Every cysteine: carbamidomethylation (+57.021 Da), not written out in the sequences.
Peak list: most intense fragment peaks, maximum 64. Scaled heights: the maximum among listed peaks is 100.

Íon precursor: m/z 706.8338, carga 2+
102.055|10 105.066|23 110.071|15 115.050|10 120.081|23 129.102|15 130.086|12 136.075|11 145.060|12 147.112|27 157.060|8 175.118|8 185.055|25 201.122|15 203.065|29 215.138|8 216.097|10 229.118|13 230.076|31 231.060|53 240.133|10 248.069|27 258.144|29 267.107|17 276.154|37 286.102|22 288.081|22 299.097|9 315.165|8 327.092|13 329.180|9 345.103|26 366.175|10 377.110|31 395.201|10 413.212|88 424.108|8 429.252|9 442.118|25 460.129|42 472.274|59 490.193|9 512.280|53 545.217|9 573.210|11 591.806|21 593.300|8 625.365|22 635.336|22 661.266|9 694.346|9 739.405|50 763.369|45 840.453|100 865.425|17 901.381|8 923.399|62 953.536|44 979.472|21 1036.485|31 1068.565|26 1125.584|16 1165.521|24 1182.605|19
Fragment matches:
y1 +K 147.11
y2 +E 276.15
y3 +H 413.21
y4 +V 512.28
y5 +I 625.37
y6 +N 739.41
y7 +T 840.45
y8 +L 953.54
y9 +D 1068.57
y10 +G 1125.58
y11 +G 1182.61
y11²⁺ 591.81
b2 +DD 231.06
b3 +G 288.08
b4 +G 345.10
b5 +D 460.13
b6 +L 573.21
b9 +TNI 901.38
y1-H2O 129.10
y1-NH3 130.09
y2-H2O 258.14
y3-H2O 395.20
b4-H2O 327.09
b5-H2O 442.12
a2 203.07
a6 545.22
int(GG) 115.05
int(DL-CO) 201.12
int(LT) 215.14
int(TN) 216.10
int(DL) 229.12
int(DGG) 230.08
int(HE) 267.11
int(LTN) 329.18
int(VHE) 366.18
immonium E 102.06
immonium H 110.07
Plausible peptides:
- DDGGDLTNIVHEK, firm
Modified residues: none
Formula: C58H93N17O24
Calculated monoisotopic mass: 1411.6579 Da
Precursor error: -3.5 ppm
From protein: Adenosylhomocysteinase (LOC116299112, A0A6P8I4X0)
Residues the ladder does not order: none

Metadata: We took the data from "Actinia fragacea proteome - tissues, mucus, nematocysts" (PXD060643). Biological source: Actinia fragacea. Proteome survey of the sea anemone Actinia fragacea, comparing the venomous nematocyst extract with four tissues (acrorhagi, tentacles, mesenteric filaments, column) and mucus secretion. Nematocysts were isolated from pooled tentacles of specimen batches, and tissues and mucus were dissected from three specimens, to catalogue toxins, antimicrobial peptides and other bioactive proteins. Sample conditions: extract: SDT buffer protein extract, trypsin digest. Digestion: trypsin. The instrument in this experiment was Q Exactive HF.